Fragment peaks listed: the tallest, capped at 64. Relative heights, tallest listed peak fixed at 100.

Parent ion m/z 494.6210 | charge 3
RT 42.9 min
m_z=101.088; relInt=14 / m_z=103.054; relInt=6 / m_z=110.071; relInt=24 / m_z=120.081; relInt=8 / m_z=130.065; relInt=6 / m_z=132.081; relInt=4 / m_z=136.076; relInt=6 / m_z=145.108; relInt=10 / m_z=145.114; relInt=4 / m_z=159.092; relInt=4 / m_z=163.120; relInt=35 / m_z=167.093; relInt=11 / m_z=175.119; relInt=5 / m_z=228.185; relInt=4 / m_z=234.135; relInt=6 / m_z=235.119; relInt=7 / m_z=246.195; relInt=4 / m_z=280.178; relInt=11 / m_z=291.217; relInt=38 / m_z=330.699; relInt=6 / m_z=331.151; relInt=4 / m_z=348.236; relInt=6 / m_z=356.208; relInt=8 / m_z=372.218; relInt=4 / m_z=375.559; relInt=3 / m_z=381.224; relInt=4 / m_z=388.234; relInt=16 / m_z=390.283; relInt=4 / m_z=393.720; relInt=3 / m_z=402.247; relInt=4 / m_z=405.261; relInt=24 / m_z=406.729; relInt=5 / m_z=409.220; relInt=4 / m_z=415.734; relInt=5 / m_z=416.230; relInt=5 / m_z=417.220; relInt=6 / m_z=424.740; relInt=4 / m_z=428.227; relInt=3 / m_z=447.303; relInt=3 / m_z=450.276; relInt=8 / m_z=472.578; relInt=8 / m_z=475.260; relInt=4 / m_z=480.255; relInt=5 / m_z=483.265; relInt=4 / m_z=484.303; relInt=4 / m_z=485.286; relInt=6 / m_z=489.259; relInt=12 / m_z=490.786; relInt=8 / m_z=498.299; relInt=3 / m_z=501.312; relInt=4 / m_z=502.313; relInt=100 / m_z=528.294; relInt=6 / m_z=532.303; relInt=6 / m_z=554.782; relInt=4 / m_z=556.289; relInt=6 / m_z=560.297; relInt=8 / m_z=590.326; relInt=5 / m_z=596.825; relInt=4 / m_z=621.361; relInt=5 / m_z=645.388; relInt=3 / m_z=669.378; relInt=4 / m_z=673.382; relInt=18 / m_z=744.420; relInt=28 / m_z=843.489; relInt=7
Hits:
  (+144.10)-AGTWLAVHPNK(+144.10)	99%
Modified residues: an iTRAQ 4-plex tag on the N-terminus and an iTRAQ 4-plex tag on K11
Bonds covered: 7 of 10
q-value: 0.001
Source protein: Sushi domain-containing protein 2 (SUSD2, Q9UGT4)
Protein positions: 141-151
Peak identities: 291.22 (y1); 405.26 (y2); 502.31 (y3); 560.30 (b4); 673.38 (b5); 744.42 (b6); 843.49 (b7); 388.23 (y2-NH3); 484.30 (y3-H2O); 485.29 (y3-NH3); 621.36 (y4-H2O); 356.21 (b3-H2O); 532.30 (a4); 645.39 (a5); 235.12 (int HP); 110.07 (H immonium); 159.09 (W immonium)

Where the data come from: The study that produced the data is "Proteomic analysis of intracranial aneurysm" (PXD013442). The material is from Homo sapiens. Sample details: material: brain vessel tissue; groups in itraq mix: control and three intracranial aneurysm subgroups (pooled). Proteins were proteolysed with trypsin. Acquisition details: instrument LTQ Orbitrap, fragmentation HCD.